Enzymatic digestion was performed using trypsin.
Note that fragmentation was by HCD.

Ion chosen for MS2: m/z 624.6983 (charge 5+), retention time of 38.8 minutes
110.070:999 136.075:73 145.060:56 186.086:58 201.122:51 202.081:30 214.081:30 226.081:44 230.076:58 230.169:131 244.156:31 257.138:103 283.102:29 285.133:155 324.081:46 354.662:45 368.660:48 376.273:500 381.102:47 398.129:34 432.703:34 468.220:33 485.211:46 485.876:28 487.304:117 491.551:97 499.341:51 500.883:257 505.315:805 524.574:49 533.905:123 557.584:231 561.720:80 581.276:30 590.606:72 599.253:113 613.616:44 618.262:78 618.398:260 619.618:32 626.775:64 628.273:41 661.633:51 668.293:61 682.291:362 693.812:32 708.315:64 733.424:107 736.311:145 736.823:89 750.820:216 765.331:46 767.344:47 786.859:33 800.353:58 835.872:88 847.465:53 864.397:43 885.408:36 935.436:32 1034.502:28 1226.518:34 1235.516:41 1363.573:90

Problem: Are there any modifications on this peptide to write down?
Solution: Yes. To be listed: carbamidomethylation on C9 and a TMT 6/10/11-plex tag on K26.

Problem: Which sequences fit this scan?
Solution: HFAENHPEC(+57.02)LQHVAVSSGSGQNDLEK(+229.16)
Match confidence: very strong

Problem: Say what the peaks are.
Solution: {"imm H": 110.070, "y2": 505.315, "y1": 376.273, "b11²⁺": 682.291, "y3": 618.398, "b12³⁺": 500.883, "b14³⁺": 557.584, "b12²⁺": 750.820, "b2": 285.133, "b6": 736.311, "intact tag": 230.169, "b13³⁺": 533.905, "y2-H2O": 487.304, "b5": 599.253, "y4": 733.424, "a2": 257.138, "b11": 1363.573, "b14²⁺": 835.872, "b9²⁺": 561.720, "b10²⁺": 618.262, "b15³⁺": 590.606, "a6": 708.315, "internal-GQ": 186.086, "internal-ND": 230.076, "b13²⁺": 800.353, "internal-SG": 145.060, "y5": 847.465, "b6²⁺": 368.660, "internal-PEC(+57.02)LQH": 765.331, "b4": 485.211, "b10": 1235.516, "internal-PEC(+57.02)LQ": 628.273, "b15²⁺": 885.408, "b16³⁺": 619.618, "y2-H2O²⁺": 244.156, "internal-GSG": 202.081}

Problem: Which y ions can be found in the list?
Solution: y1, y2, y3, y4 and y5.

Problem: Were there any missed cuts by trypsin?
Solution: It has none.

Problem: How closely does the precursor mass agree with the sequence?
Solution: Compared with the calculated m/z (624.7019), the error amounts to -5.7 ppm.

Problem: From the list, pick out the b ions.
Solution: b2, b4, b5, b6, b9, b10, b11, b12, b13, b14, b15 and b16.